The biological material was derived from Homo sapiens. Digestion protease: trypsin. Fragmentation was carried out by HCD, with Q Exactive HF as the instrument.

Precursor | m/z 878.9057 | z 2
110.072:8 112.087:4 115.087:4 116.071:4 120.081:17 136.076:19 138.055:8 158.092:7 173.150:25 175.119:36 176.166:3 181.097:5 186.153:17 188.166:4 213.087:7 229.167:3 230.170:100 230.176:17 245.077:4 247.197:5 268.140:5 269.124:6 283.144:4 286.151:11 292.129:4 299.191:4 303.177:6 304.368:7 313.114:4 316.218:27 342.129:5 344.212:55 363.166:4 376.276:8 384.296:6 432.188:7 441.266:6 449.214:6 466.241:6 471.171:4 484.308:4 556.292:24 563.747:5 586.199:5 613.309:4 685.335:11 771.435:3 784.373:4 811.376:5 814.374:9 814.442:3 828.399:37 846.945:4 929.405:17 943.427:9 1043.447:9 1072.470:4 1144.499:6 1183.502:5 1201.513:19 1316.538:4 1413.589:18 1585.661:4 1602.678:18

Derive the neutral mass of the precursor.
1755.797 Da, obtained as 2 × (m/z − 1.00728).

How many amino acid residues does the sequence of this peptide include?
Peptide length = 12 residues.

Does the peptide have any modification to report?
Yes, as follows: a TMT 6/10/11-plex tag on the N-terminus.

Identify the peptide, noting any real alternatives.
(+229.16)-NPDEEDNTFYQR, 99%

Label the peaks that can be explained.
ion	m/z
immonium R-NH3	112.09
immonium F	120.08
immonium Y	136.08
y1-NH3	158.09
y1	175.12
int(PD)	213.09
cleaved tag	230.17
int(DE)	245.08
y2-NH3	286.15
int(YQ)	292.13
y2	303.18
a1	316.22
int(PDE)	342.13
b1	344.21
int(NTF)	363.17
b2	441.27
y3-NH3	449.21
y3	466.24
int(PDEE)	471.17
b3	556.29
int(PDEED)	586.20
y4	613.31
b4	685.34
y6-NH3	811.38
b5	814.37
y6	828.40
b6	929.41
y7	943.43
b7	1043.45
y8	1072.47
b8	1144.50
y9-H2O	1183.50
y9	1201.51
y10	1316.54
y11	1413.59

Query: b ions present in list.
b1, b2, b3, b4, b5, b6, b7 and b8.

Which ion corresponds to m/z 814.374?
m/z 814.374 is b5: the first 5 residues (NPDEE), charge 1+.